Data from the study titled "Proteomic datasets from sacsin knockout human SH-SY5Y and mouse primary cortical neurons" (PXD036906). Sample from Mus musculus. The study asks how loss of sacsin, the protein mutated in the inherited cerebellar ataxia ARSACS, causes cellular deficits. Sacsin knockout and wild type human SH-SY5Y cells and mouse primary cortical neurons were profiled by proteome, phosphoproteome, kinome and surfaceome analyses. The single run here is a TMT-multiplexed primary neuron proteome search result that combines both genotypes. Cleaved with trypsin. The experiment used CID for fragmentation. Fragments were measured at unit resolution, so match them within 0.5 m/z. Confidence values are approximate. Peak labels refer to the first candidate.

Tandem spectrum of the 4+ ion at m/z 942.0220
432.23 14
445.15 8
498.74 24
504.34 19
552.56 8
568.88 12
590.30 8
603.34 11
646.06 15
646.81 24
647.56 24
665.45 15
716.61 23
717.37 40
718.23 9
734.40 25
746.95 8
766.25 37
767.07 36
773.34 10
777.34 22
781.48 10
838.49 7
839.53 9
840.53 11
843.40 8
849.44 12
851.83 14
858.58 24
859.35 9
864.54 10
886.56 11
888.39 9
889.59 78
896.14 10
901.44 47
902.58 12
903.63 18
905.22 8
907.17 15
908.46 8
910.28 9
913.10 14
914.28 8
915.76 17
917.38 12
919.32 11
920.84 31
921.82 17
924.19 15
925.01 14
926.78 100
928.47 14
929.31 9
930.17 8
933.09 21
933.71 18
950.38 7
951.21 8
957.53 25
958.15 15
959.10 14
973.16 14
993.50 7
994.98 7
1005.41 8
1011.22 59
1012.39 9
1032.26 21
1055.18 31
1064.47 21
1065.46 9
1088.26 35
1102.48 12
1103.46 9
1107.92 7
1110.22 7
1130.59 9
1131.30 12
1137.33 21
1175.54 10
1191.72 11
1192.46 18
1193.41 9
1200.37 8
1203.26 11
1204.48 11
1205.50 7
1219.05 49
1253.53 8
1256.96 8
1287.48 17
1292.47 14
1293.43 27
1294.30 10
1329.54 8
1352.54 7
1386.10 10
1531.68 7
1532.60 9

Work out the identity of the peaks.
504.34 y2 +QK[+229.1629]; 603.34 y3 +V; 734.40 y4 +M; 849.44 y5 +D; 950.38 y6 +T; 1064.47 y7 +N; 1192.46 y8 +Q; 1329.54 y9 +H; 665.45 y9(2+); 746.95 y10(2+) +Y; 957.53 y14(2+); 1200.37 y16(2+) +QK[+229.1629]; 1256.96 y17(2+) +L; 838.49 y17(3+); 994.98 y22(3+); 1107.92 y25(3+) +PLQ; 445.15 b2 +[+229.1629]-SQ; 1253.53 b10; 926.78 b13(2+) +LQK[+229.1629]; 1032.26 b15(2+) +PN; 1137.33 b17(2+) +PL; 1219.05 b18(2+) +Y; 1287.48 b19(2+) +H; 901.44 b20(3+) +Q; 1011.22 b23(3+) +NTD; 1055.18 b24(3+) +M; 1088.26 b25(3+) +V; 717.37 y4-17; 1175.54 y8-17; 718.23 y4-17 iso1; 1065.46 y7 iso1; 1193.41 y8 iso1

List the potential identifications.
[+229.1629]-SQPLQNVSAVLQK[+229.1629]PNPLYHQNTDMVQK[+229.1629] - confident, 99%

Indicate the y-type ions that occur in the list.
y2, y3, y4, y5, y6, y7, y8, y9, y10, y14, y16, y17, y22 and y25.

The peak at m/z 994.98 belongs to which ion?
m/z 994.98 is identified as y22(3+), representing the last 22 residues (NVSAVLQKPNPLYHQNTDMVQK), charge 3+.